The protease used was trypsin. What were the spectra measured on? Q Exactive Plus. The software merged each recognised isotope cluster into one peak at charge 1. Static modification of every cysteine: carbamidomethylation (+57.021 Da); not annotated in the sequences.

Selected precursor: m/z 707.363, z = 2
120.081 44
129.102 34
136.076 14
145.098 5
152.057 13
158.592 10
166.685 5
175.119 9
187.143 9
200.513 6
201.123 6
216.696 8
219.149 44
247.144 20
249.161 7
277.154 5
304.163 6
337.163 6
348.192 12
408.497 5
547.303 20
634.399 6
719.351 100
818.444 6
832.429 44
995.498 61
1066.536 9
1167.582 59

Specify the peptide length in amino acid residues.
13 amino acid residues.

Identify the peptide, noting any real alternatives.
FVTAYLGDAGMLR - very strong, 99%

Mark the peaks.
120.081: F immonium, 136.076: Y immonium, 175.119: y1, 201.123: VT internal, 219.149: a2, 247.144: b2, 249.161: YL-CO internal, 277.154: YL internal, 348.192: b3, 547.303: y5, 719.351: y7, 832.429: y8, 1066.536: y10, 1167.582: y11